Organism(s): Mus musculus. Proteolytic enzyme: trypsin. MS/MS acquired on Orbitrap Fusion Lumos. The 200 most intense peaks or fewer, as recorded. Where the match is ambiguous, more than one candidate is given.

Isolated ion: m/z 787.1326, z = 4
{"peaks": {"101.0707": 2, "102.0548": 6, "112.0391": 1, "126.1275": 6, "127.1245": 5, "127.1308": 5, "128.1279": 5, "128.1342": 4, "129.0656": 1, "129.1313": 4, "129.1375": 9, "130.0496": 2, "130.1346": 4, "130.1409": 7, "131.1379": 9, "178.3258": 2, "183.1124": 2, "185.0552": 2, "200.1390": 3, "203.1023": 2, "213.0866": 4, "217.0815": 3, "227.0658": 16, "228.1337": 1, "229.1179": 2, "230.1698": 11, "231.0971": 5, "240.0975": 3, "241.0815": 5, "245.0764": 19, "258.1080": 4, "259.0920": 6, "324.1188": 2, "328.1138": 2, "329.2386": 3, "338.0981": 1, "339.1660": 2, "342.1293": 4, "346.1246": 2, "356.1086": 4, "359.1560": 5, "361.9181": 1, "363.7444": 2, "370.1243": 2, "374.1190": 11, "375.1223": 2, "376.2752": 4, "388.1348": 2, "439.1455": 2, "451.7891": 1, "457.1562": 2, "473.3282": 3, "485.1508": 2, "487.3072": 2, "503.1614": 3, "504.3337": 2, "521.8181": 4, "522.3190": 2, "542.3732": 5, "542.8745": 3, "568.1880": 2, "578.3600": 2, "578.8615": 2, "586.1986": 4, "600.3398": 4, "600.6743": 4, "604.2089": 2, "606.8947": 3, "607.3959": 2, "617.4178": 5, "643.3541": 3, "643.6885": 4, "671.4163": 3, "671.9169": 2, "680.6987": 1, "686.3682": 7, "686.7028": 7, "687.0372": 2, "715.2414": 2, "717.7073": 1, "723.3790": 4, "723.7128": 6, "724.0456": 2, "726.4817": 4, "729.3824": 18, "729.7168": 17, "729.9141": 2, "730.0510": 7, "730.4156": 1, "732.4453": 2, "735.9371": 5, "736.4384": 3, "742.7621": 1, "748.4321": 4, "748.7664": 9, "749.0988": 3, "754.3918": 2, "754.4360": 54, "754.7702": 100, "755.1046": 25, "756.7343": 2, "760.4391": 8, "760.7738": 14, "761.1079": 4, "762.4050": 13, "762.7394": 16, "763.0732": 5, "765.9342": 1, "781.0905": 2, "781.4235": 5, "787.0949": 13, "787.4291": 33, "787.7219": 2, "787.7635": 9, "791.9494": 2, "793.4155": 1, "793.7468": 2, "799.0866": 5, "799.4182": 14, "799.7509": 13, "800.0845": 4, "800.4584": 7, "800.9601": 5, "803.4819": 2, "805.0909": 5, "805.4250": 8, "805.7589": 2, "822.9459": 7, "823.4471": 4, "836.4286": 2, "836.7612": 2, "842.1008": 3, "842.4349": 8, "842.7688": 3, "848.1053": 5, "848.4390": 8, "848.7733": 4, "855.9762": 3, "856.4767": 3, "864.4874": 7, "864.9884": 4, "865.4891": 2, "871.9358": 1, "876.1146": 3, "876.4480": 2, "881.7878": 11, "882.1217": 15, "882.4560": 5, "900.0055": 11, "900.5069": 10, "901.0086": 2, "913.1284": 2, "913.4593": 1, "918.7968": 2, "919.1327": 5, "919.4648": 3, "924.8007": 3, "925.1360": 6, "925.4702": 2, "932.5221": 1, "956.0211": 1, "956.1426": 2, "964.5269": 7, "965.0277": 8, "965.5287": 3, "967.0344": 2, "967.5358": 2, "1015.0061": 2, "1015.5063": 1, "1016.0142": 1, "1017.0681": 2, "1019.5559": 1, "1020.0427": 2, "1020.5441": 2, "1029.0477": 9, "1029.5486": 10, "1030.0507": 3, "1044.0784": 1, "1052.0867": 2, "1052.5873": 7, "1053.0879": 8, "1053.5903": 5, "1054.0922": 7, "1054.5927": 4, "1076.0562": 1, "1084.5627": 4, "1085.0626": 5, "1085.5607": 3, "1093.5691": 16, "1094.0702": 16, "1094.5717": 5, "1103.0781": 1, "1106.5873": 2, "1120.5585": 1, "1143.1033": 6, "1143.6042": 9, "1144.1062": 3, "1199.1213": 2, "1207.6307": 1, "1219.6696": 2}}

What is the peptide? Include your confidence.
  [+42.0106]-SDEETEQVEEEAQEEEEK[+229.1629]PRPK[+229.1629], probability 99%

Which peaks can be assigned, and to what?
- Q immonium, 101.0707
- a(1)+, 102.0548
- tag reporter, 126.1275
- tag reporter, 127.1245
- tag reporter, 127.1308
- tag reporter, 128.1279
- tag reporter, 128.1342
- tag reporter, 129.1313
- tag reporter, 129.1375
- tag reporter, 130.1346
- tag reporter, 130.1409
- tag reporter, 131.1379
- a(2)+, 217.0815
- b(2)-H2O+, 227.0658
- whole tag, 230.1698
- b(2)+, 245.0764
- a(3)+, 346.1246
- b(3)-H2O+, 356.1086
- internal TEQ, 359.1560
- y(5)+++, 361.9181
- y(4)++, 363.7444
- internal EEE-H2O, 370.1243
- b(3)+, 374.1190
- b(3)+ isotope, 375.1223
- y(1)+, 376.2752
- internal EEE, 388.1348
- y(2)+, 473.3282
- b(4)-H2O+, 485.1508
- b(4)+, 503.1614
- y(5)++, 542.3732
- y(5)++ isotope, 542.8745
- b(5)-H2O+, 586.1986
- y(11)+++, 600.3398
- y(11)+++ isotope, 600.6743
- b(5)+, 604.2089
- y(6)++, 606.8947
- y(6)++ isotope, 607.3959
- y(12)+++, 643.3541
- y(12)+++ isotope, 643.6885
- y(7)++, 671.4163
- y(7)++ isotope, 671.9169
- y(13)+++, 686.3682
- y(13)+++ isotope, 686.7028
- y(13)+++ 2nd isotope, 687.0372
- b(6)-H2O+, 715.2414
- y(4)+, 726.4817
- y(14)+++, 729.3824
- y(14)+++ isotope, 729.7168
- y(14)+++ 2nd isotope, 730.0510
- y(8)++, 735.9371
- y(8)++ isotope, 736.4384
- y(15)+++, 762.4050
- y(15)+++ isotope, 762.7394
- y(15)+++ 2nd isotope, 763.0732
- y(9)-NH3++, 791.9494
- y(9)++, 800.4584
- y(9)++ isotope, 800.9601
- y(16)+++, 805.0909
- y(16)+++ isotope, 805.4250
- y(16)+++ 2nd isotope, 805.7589
- y(17)+++, 848.1053
- y(17)+++ isotope, 848.4390
- y(17)+++ 2nd isotope, 848.7733
- y(10)-NH3++, 855.9762
- y(10)-NH3++ isotope, 856.4767
- y(10)++, 864.4874
- y(10)++ isotope, 864.9884
- y(10)++ 2nd isotope, 865.4891
- y(18)+++, 881.7878
- y(18)+++ isotope, 882.1217
- y(18)+++ 2nd isotope, 882.4560
- y(11)++, 900.0055
- y(11)++ isotope, 900.5069
- y(11)++ 2nd isotope, 901.0086
- y(19)+++, 924.8007
- y(19)+++ isotope, 925.1360
- y(19)+++ 2nd isotope, 925.4702
- y(12)-NH3++, 956.0211
- y(12)++, 964.5269
- y(12)++ isotope, 965.0277
- y(12)++ 2nd isotope, 965.5287
- y(13)-H2O++, 1020.0427
- y(13)-H2O++ isotope, 1020.5441
- y(13)++, 1029.0477
- y(13)++ isotope, 1029.5486
- y(13)++ 2nd isotope, 1030.0507
- y(14)-H2O++, 1084.5627
- y(14)-NH3++, 1085.0626
- y(14)-NH3++ isotope, 1085.5607
- y(14)++, 1093.5691
- y(14)++ isotope, 1094.0702
- y(14)++ 2nd isotope, 1094.5717
- y(15)++, 1143.1033
- y(15)++ isotope, 1143.6042
- y(15)++ 2nd isotope, 1144.1062

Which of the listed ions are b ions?
b2, b3, b4 and b5.

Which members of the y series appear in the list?
y1, y2, y4, y5, y6, y7, y8, y9, y10, y11, y12, y13, y14, y15, y16, y17, y18 and y19.

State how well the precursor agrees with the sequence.
Theoretical m/z 787.1320; mass error +0.8 ppm.